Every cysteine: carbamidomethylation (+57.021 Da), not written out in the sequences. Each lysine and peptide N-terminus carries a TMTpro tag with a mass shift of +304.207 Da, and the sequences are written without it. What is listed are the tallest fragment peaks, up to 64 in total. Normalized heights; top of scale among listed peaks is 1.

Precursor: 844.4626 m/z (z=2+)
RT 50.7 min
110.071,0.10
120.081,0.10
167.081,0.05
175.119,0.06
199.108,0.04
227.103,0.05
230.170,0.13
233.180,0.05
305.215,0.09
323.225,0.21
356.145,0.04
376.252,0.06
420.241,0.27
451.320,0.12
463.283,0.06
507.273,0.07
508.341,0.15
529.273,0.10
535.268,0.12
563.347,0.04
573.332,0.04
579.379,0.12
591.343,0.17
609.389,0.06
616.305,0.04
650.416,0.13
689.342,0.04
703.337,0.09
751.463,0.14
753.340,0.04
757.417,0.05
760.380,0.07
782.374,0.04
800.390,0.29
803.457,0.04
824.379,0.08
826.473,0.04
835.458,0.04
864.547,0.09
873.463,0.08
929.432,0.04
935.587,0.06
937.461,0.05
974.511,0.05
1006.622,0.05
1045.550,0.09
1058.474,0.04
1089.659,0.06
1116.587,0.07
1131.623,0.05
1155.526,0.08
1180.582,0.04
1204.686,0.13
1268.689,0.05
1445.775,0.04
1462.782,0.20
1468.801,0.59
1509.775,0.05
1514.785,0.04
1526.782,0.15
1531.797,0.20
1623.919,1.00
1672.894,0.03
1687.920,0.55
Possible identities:
1. N(deam)DM(ox)AALTAAGK: 99%
Chemical formula: C59[13C]14H124N14[15N]4O24S
Calculated monoisotopic mass: 1686.9108 Da
Mass error: -0.1 ppm
Explained intensity: 39%
Fragment assignments: 305.215: cleaved tag; 420.241: b1; 451.320: y1; 507.273: a2; 508.341: y2; 535.268: b2; 579.379: y3; 650.416: y4; 689.342: b4-64; 751.463: y5; 753.340: b4; 760.380: b5-64; 824.379: b5; 835.458: precursor-18^2; 864.547: y6; 873.463: b6-64; 935.587: y7; 937.461: b6; 974.511: b7-64; 1006.622: y8; 1045.550: b8-64; 1089.659: y9-64; 1116.587: b9-64; 1180.582: b9; 1204.686: y10-64; 1268.689: y10; 1687.920: precursor

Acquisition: The sample is from Rattus norvegicus. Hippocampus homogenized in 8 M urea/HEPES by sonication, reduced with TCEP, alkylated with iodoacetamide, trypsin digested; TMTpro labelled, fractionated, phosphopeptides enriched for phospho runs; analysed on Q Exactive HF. Experimental condition: material: hippocampus; time: young adult (8 weeks old at start); tmt mix: ethanol gavage and water gavage rats; fraction: 19. Digestion of the proteins employed trypsin. The peptides were measured on Q Exactive HF.